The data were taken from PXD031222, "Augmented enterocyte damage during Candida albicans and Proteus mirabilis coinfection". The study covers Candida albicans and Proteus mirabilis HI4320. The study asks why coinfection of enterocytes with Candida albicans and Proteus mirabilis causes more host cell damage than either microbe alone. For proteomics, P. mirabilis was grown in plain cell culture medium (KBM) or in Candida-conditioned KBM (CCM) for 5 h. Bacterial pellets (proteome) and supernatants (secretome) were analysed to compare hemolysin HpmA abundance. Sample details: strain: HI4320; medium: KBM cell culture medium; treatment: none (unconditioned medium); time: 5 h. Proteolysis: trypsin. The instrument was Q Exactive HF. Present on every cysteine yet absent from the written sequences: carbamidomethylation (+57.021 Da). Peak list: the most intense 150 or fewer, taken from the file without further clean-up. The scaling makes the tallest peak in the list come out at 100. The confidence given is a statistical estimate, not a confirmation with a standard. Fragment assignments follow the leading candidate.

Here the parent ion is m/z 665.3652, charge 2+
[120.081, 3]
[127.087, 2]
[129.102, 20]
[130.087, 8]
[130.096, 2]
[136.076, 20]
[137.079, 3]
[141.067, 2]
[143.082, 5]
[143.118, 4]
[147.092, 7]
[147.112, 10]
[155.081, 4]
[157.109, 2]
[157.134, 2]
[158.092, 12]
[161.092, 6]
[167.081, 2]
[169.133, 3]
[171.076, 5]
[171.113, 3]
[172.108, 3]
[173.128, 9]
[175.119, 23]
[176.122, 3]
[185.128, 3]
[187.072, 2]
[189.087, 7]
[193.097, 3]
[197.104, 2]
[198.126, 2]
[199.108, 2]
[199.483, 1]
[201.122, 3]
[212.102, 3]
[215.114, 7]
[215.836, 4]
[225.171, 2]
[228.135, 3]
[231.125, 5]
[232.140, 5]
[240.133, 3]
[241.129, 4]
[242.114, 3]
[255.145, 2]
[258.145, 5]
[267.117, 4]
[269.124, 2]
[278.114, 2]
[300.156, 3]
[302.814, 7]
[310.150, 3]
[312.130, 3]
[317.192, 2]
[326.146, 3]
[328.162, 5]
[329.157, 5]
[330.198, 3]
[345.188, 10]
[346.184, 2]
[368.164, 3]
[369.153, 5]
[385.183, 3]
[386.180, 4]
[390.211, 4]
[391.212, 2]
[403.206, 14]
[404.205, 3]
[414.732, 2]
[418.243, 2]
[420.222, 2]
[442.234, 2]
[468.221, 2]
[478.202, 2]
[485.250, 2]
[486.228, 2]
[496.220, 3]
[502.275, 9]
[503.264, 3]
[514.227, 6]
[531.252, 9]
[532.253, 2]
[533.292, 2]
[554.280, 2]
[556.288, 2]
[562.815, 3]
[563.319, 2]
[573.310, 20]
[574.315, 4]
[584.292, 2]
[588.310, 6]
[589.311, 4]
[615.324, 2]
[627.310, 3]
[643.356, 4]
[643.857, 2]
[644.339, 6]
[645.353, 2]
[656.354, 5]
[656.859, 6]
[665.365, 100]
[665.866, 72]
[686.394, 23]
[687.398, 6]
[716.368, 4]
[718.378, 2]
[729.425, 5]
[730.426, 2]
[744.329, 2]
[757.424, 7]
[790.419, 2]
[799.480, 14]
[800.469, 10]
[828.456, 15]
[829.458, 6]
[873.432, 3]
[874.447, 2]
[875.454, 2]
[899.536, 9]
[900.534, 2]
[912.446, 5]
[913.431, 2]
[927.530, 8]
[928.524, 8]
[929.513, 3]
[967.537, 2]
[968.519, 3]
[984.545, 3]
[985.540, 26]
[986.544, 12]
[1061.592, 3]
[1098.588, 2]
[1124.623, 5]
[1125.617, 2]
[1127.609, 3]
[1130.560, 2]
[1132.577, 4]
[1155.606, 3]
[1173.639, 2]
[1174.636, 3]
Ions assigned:
- 143.12: int AV-CO
- 157.11: y1-H2O
- 157.13: int LA-CO
- 158.09: y1-NH3
- 161.09: a2
- 171.08: b2-H2O
- 171.11: int AV
- 175.12: y1
- 176.12: y1 M+1
- 185.13: int LA
- 187.07: int GE
- 189.09: b2
- 215.11: y2-NH3
- 228.14: int AVG
- 232.14: y2
- 300.16: int GEI
- 317.19: a3
- 328.16: b3-NH3
- 329.16: y3-NH3
- 345.19: b3
- 346.18: y3
- 385.18: b4-NH3
- 386.18: y4-NH3
- 403.21: y4
- 404.21: y4 M+1
- 414.73: b8++
- 485.25: y5-NH3
- 502.28: y5
- 514.23: b5-NH3
- 531.25: b5
- 532.25: b5 M+1
- 556.29: y6-NH3
- 562.82: y11-NH3++
- 563.32: y11-NH3++ M+1
- 573.31: y6
- 574.32: y6 M+1
- 627.31: b6-NH3
- 644.34: b6
- 656.35: precursor-H2O++
- 656.86: precursor-NH3++
- 665.37: precursor++
- 665.87: precursor++ M+1
- 686.39: y7
- 687.40: y7 M+1
- 729.43: a7
- 730.43: a7 M+1
- 757.42: b7
- 799.48: y8
- 828.46: b8
- 829.46: b8 M+1
- 899.54: a9
- 900.53: a9 M+1
- 927.53: b9
- 928.52: y9
- 968.52: y10-NH3
- 984.55: b10
- 985.54: y10
- 986.54: y10 M+1
- 1098.59: b11
- 1124.62: y11-NH3
- 1125.62: y11-NH3 M+1
- 1127.61: a12
- 1155.61: b12
Suggested sequence: STRGEILAVGNGR, very strong, 99%
Modified residues: none
Molecular formula: C54H96N20O19
Calculated monoisotopic mass: 1328.7161 Da
Error: -0.2 ppm
Explained intensity: 66%
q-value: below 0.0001
Precursor neutral mass: 1328.716 Da
Order taken from the database: S1-T2